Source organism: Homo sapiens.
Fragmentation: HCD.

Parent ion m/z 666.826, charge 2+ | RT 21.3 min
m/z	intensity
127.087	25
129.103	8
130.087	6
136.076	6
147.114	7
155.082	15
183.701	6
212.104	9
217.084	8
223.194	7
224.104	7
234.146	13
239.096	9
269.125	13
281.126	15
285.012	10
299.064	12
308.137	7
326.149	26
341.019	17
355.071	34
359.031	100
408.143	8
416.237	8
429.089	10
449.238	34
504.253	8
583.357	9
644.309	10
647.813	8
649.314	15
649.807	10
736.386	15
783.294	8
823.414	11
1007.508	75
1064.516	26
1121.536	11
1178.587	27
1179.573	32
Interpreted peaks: 1007.508 [y11] | 449.238 [y5] | 1178.587 [y14] | 1064.516 [y12] | 326.149 [b5] | 127.087 [a2] | 736.386 [y8] | 155.082 [b2] | 269.125 [b4] | 234.146 [y2] | 1121.536 [y13] | 823.414 [y9] | 212.104 [b3] | 504.253 [y11++] | 129.103 [y1-H2O] | 308.137 [b5-H2O] | 147.114 [y1] | 130.087 [y1-NH3]
Best match: GPGGGPSSSSIGSASK (99%)
Share of listed intensity explained: 49%
Source protein: THO complex subunit 2 (THOC2, Q8NI27)
Neutral mass: 1331.637 Da
Order taken from the database: G1-P2, P6-S7, S9-I11, G12-A14